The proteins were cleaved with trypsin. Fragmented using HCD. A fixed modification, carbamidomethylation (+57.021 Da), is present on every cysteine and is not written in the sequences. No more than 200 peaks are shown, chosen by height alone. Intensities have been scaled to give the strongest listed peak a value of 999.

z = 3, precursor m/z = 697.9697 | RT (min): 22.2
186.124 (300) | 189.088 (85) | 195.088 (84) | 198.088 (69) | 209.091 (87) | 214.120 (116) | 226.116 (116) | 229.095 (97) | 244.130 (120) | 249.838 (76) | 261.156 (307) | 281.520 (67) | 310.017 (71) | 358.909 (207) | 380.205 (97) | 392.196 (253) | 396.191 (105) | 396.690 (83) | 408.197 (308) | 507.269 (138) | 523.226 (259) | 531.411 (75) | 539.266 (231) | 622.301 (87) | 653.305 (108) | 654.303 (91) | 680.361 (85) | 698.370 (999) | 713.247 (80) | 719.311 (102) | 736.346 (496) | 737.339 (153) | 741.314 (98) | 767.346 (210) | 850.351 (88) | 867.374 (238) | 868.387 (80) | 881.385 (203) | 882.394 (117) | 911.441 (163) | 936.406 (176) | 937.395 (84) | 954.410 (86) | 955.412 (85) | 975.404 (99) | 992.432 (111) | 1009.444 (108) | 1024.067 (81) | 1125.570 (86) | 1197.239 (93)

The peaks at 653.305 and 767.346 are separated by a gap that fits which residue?
For a gap of 114.041, the match is asparagine (N), with residue mass 114.043.

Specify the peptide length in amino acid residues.
18 residues in total.

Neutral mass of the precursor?
M = (m/z − 1.00728) × 3 = 2090.887 Da.

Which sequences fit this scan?
NVGHVNDMSEQNNNFMNK [99%]

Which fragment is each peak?
186.124 a2; 195.088 internal GH; 214.120 b2; 229.095 internal NN; 244.130 y2-NH3; 261.156 y2; 380.205 a4; 392.196 y3; 408.197 b4; 507.269 b5; 539.266 y4; 653.305 y5; 654.303 y5 iso1; 719.311 b7-NH3; 736.346 b7; 767.346 y6; 850.351 b8-NH3; 867.374 b8; 881.385 y7; 882.394 y7 iso1; 936.406 b9-H2O; 937.395 b9-NH3; 954.410 b9; 955.412 b9 iso1; 992.432 y8-NH3; 1009.444 y8

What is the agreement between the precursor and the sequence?
Theoretical m/z 697.9706; mass error -1.2 ppm.

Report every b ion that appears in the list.
b2, b4, b5, b7, b8 and b9.

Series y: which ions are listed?
y2, y3, y4, y5, y6, y7 and y8.

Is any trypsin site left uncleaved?
No.